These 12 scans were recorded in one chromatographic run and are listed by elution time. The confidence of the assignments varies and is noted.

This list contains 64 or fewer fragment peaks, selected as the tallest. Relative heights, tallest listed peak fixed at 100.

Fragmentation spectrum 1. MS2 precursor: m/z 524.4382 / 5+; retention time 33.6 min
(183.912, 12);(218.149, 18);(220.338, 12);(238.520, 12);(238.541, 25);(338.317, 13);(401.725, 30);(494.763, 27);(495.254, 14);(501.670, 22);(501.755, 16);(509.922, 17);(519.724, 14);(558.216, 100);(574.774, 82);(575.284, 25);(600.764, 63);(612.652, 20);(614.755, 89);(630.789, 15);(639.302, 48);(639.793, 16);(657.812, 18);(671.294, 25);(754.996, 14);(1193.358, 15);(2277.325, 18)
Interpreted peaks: 218.149 -> y2, 401.725 -> y7²⁺, 494.763 -> y9²⁺, 558.216 -> b9²⁺, 574.774 -> y10²⁺, 614.755 -> b10²⁺, 630.789 -> y11-NH3²⁺, 639.302 -> y11²⁺, 671.294 -> b11²⁺
Ranked matches:
  IN[+0.9840]KEC[+57.0215]C[+57.0215]HGDLLEC[+57.0215]ADDRAELAK, fairly confident, 85%
Modifications: deamidation on N2, carbamidomethylation on C5, carbamidomethylation on C6 and carbamidomethylation on C13
Measured neutral mass: 2617.155 Da

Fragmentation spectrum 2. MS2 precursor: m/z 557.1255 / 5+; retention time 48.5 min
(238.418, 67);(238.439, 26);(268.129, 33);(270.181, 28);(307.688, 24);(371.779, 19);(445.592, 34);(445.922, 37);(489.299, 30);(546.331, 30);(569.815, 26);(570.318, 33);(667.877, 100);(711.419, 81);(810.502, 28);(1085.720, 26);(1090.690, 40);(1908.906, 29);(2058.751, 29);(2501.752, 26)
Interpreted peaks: 270.181 -> b3, 445.592 -> y12³⁺, 445.922 -> y12³⁺+i, 489.299 -> b9²⁺, 569.815 -> y10²⁺, 570.318 -> y10²⁺+i, 667.877 -> y12²⁺, 711.419 -> y6, 810.502 -> y7, 1090.690 -> b10
Ranked matches:
  VGLVQNRIPLPTSAPVAEQVSALHKR as its M+1 isotope, fairly confident, 90%
Modifications: none
Measured neutral mass: 2780.591 Da (M+1 peak)

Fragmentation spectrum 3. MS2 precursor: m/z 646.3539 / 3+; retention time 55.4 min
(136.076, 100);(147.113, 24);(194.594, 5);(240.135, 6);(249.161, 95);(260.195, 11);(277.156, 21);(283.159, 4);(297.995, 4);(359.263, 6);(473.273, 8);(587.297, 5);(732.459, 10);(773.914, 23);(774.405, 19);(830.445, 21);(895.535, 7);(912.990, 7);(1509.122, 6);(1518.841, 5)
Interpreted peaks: 136.076 -> immonium Y, 147.113 -> y1, 249.161 -> a2, 260.195 -> y2, 277.156 -> b2, 359.263 -> y3, 473.273 -> internal PLYV, 732.459 -> y6, 773.914 -> y13²⁺, 830.445 -> y14²⁺, 895.535 -> y7
Ranked matches:
  IYIGSSYEKYPLYVLK as its M+1 isotope, fairly confident, 90%
Modifications: none
Measured neutral mass: 1936.040 Da (M+1 peak)

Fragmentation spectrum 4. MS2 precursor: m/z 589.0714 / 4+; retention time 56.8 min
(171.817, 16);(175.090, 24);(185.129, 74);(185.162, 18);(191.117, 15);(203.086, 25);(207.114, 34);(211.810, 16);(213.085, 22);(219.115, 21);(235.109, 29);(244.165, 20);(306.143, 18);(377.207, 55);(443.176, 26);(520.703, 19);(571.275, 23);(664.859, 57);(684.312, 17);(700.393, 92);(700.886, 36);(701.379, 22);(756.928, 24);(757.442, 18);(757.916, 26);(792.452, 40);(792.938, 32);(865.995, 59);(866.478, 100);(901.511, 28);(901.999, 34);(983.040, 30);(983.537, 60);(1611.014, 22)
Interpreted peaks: 185.129 -> b2, 664.859 -> y11²⁺, 700.393 -> y12²⁺, 756.928 -> y13²⁺, 792.452 -> y14²⁺, 865.995 -> y15²⁺, 901.511 -> y16²⁺, 983.040 -> y17²⁺, 983.537 -> y17²⁺+i
Ranked matches:
  ALMAYAFALAGNQEKRNEILK as its M+2 isotope, fairly confident, 90%
Modifications: none
Measured neutral mass: 2352.256 Da (M+2 peak)

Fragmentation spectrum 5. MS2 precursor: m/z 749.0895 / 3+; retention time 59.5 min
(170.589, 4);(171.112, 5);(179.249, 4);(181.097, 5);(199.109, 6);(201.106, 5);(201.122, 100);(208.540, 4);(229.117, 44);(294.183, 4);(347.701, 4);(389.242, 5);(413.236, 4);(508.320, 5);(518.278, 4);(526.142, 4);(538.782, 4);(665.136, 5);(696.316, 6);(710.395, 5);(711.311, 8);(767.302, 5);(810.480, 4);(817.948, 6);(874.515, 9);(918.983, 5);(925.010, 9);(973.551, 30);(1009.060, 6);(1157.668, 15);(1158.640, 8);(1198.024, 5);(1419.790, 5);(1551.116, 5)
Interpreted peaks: 171.112 -> internal PT-CO, 181.097 -> internal PT-H2O, 199.109 -> internal PT, 201.122 -> a2, 229.117 -> b2, 389.242 -> y3, 518.278 -> y4, 710.395 -> y12²⁺, 1157.668 -> y10, 1419.790 -> y12
Ranked matches:
  DIAPTLTLYVGKNQLVEIEK as its M+1 isotope, leaning, 75%
  DIAPTLTLYVGKN[+0.9840]QLVEIEK, doubtful, 10%
Measured neutral mass: 2244.247 Da (M+1 peak)

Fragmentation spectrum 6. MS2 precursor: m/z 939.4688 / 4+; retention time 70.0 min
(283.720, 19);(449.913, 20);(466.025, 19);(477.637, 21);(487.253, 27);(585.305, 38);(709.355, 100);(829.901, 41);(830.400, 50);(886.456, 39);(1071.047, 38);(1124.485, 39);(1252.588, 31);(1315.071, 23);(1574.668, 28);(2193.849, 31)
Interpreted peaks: 487.253 -> y4, 709.355 -> b12²⁺, 829.901 -> b15²⁺, 830.400 -> b15²⁺+i, 886.456 -> b16²⁺, 1071.047 -> b20-NH3²⁺, 1124.485 -> y9
Ranked matches:
  RYC[+57.0215]VRPNSGVIDPGSIVTVSVMLQPFDYDPNEK as its M+2 isotope, tentative, 60%
Measured neutral mass: 3753.846 Da (M+2 peak)

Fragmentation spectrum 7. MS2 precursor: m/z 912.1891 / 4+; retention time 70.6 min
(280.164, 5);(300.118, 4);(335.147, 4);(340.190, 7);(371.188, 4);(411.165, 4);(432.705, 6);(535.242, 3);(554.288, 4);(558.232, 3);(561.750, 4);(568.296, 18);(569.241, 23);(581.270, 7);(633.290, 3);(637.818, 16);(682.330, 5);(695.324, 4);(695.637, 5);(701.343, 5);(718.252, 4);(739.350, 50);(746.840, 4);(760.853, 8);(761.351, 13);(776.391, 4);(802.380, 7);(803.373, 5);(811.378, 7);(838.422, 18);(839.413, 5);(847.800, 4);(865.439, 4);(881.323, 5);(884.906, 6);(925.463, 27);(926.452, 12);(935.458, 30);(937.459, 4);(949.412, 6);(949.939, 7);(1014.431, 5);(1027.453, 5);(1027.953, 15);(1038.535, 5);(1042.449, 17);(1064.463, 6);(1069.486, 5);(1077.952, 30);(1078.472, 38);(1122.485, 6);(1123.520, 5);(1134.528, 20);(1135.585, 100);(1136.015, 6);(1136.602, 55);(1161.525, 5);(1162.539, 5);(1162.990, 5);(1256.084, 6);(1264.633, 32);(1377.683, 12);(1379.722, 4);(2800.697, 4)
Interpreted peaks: 300.118 -> internal PDS, 335.147 -> y2, 371.188 -> internal EGAL, 411.165 -> b4, 558.232 -> b5, 561.750 -> b9²⁺, 568.296 -> y10²⁺, 569.241 -> y4, 633.290 -> b16³⁺, 682.330 -> y5, 718.252 -> b6, 739.350 -> y6, 760.853 -> b13²⁺, 761.351 -> b13²⁺+i, 811.378 -> b14²⁺, 838.422 -> y7, 865.439 -> y16-H2O²⁺, 881.323 -> b7, 884.906 -> b15²⁺, 925.463 -> y8, 949.412 -> b16²⁺, 1038.535 -> y9, 1042.449 -> b18²⁺, 1077.952 -> b19²⁺, 1122.485 -> b9, 1134.528 -> b20²⁺, 1135.585 -> y10, 1264.633 -> y11
Ranked matches:
  HSADFC[+57.0215]YKLPDSVTFEEGALIEPLSVGIYAC[+57.0215]R as its M+1 isotope, confident, 99%
Modifications: carbamidomethylation on C6 and carbamidomethylation on C31
Measured neutral mass: 3644.727 Da (M+1 peak)

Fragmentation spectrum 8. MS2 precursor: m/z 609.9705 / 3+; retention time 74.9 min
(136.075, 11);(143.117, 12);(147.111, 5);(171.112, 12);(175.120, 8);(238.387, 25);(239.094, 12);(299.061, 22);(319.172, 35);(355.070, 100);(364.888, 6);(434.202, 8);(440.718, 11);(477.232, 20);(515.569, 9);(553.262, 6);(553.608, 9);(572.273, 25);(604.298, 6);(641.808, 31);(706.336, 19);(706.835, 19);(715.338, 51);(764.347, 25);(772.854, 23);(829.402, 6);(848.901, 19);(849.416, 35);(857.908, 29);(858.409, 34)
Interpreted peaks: 136.075 -> immonium Y, 143.117 -> a2, 171.112 -> b2, 175.120 -> y1, 319.172 -> y3, 515.569 -> y13³⁺, 572.273 -> y15³⁺, 604.298 -> precursor-NH3³⁺, 641.808 -> y11²⁺, 706.336 -> y12-H2O²⁺, 706.835 -> y12-NH3²⁺, 715.338 -> y12²⁺, 764.347 -> y13-NH3²⁺, 772.854 -> y13²⁺, 829.402 -> y14²⁺, 848.901 -> y15-H2O²⁺, 857.908 -> y15²⁺, 858.409 -> y15²⁺+i
Ranked matches:
  LGLDFPNLPYLIDGSR plus a calcium ion in place of two protons (+37.947 Da), site not determined, tentative, 40%
Measured neutral mass: 1826.890 Da

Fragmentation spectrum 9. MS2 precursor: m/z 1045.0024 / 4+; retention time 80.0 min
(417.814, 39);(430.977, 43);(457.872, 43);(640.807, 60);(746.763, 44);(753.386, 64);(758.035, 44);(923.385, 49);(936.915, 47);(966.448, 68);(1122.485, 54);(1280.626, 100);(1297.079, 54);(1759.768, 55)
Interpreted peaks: 640.807 -> y11²⁺, 753.386 -> y6, 1280.626 -> y11
Ranked matches:
  GGFTIFWADDGLDTGDLLLQKEC[+57.0215]EVLPDDTVSTLYNR as its M+3 isotope, doubtful, 35%
  GGFTIFWADDGLDTGDLLLQ[+0.9840]KEC[+57.0215]EVLPDDTVSTLYNR as its M+2 isotope, doubtful, 25%
Measured neutral mass: 4175.980 Da (M+3 peak)

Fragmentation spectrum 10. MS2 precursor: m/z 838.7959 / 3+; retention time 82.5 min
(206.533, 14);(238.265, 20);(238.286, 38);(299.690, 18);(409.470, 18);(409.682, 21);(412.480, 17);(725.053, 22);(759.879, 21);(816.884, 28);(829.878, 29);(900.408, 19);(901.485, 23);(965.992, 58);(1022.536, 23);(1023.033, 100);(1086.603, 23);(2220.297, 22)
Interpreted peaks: 901.485 -> y15²⁺, 965.992 -> y16²⁺, 1022.536 -> y17²⁺, 1023.033 -> y17²⁺+i, 1086.603 -> b10
Ranked matches:
  AAAQKLEQFVSILMESIPPRER as its M+1 isotope, tentative, 60%
Measured neutral mass: 2513.366 Da (M+1 peak)

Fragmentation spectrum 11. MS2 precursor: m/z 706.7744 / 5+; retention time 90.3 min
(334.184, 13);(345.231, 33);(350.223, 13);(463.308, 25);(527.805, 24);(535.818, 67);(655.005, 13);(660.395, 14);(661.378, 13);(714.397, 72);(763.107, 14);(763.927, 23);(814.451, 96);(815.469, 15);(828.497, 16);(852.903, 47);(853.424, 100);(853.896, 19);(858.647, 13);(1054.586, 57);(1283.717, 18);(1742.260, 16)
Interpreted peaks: 345.231 -> y3, 350.223 -> b3, 463.308 -> b4, 535.818 -> y9²⁺, 714.397 -> y12²⁺, 763.927 -> y13²⁺, 814.451 -> y14²⁺, 852.903 -> b16²⁺
Ranked matches:
  HVIIIMTDGLHNMGGDPVTVIEDIRDLLDIGR as its M+2 isotope, fairly confident, 90%
Modifications: none
Measured neutral mass: 3528.836 Da (M+2 peak)

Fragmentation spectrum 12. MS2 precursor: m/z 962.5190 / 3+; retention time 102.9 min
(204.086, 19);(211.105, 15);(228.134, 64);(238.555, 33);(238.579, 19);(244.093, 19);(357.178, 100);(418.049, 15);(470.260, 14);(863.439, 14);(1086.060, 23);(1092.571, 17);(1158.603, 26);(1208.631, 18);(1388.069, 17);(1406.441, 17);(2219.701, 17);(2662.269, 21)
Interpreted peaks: 211.105 -> b2-NH3, 228.134 -> b2, 1086.060 -> y20²⁺, 1208.631 -> y22²⁺
Ranked matches:
  INKLMNESLMLVTALNPHIGYDKAAK as its M+1 isotope, tentative, 60%
Measured neutral mass: 2884.535 Da (M+1 peak)

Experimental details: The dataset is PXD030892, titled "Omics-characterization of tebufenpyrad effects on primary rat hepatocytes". The origin of the sample is Rattus norvegicus. Recorded for this sample: treatment: vehicle (DMSO); dose: 0 µM (1% DMSO); time: 24 h. Proteolysis was carried out with trypsin. MS/MS acquired on Q Exactive.